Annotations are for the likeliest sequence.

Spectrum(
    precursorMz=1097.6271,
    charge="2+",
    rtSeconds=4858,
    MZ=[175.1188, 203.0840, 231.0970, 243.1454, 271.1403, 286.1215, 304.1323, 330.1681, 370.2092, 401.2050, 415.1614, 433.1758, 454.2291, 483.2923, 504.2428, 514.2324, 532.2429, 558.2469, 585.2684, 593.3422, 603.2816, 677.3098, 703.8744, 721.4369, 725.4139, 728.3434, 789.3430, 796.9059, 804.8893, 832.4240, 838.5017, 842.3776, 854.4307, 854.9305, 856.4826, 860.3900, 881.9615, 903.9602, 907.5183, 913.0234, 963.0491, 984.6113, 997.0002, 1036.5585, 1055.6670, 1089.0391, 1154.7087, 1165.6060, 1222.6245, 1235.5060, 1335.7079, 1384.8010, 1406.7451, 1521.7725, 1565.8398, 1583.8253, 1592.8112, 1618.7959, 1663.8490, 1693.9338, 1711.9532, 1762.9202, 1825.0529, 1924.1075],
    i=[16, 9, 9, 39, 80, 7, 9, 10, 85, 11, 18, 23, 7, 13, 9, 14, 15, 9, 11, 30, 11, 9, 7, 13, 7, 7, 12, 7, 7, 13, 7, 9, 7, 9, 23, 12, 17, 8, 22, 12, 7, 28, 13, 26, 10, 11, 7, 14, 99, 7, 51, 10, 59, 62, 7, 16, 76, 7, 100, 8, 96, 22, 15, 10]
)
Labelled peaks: 984.6113: y9, 1154.7087: y11 +VA, 1384.8010: y13 +TE, 1711.9532: y16 +PTE, 856.4826: y16++, 1825.0529: y17 +L, 913.0234: y17++, 1924.1075: y18 +V, 271.1403: b2 +[Carbamidomethyl]-NV, 370.2092: b3 +V, 483.2923: b4 +L, 1693.9338: y16-H2O, 243.1454: a2, 330.1681: internal TEV, 401.2050: internal TEVA
Potential peptides: {"[Carbamidomethyl]-NVVLPTETEVAPAKDVTLLK": "toss-up"}

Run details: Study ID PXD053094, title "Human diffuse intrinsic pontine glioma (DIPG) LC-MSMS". Origin (species): Homo sapiens. Sample conditions: material: anti-Flag immunoprecipitate from whole-cell lysate; extract: Flag affinity pull-down, SDS-PAGE gel bands. Proteolysis: trypsin. Fragment spectra were generated by HCD and measured on Q Exactive HF.